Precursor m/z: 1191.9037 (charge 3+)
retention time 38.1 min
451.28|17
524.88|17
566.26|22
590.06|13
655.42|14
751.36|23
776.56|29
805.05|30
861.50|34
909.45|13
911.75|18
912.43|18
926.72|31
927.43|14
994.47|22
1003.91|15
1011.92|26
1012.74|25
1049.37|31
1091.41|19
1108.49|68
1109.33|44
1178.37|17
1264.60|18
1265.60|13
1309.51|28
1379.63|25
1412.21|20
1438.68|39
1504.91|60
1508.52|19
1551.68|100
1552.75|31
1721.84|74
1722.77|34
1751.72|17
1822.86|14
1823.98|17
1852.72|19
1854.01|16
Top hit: [+304.2054]-AMDQWLEMEIGITGGEEDGVNNENADK[+304.2054], 0.99
Elemental formula: C136[13C]14H237N39[15N]2O55S2
Calculated mass: 3572.6861 Da
Precursor mass error: +0.9 ppm
Intensity explained: 87%
Cleavages seen: 15 of 26
Protein match: Fructose-bisphosphate aldolase (FBA1, P14540)
Measured neutral mass: 3572.689 Da
Peaks accounted for: b10 (1551.68), b12 (1721.84), y7 (1108.49), b25²⁺ (1504.91), y7 isotope (1109.33), b9 (1438.68), b12 isotope (1722.77), b12²⁺ (861.50), y15²⁺ (926.72), b10 isotope (1552.75), b6 (1049.37), b11²⁺ (805.05), b10²⁺ (776.56), b8 (1309.51), y17²⁺ (1011.92), y10 (1379.63), y4 (751.36), y6 (994.47), y2 (566.26), b23²⁺ (1412.21), y7-NH3 (1091.41), y11 (1508.52), y15 (1852.72), b13²⁺ (911.75), y9 (1264.60), y14 (1751.72), b13 isotope (1823.98), y1 (451.28), b13 (1822.86), b8²⁺ (655.42), y9 isotope (1265.60)

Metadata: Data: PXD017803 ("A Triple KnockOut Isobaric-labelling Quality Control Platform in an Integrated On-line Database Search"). Derived from Saccharomyces cerevisiae. The study presents a quality control platform for isobaric-tag (TMTpro) quantification built on a Triple Knock-Out yeast digest standard, in which knockout channels reveal ratio compression from ion interference. Labelled standard digests are acquired with different acquisition methods to compare interference and instrument performance. Enzymatic digestion was performed using trypsin. Frag. method: CID. Fragment tolerance: 0.5 m/z.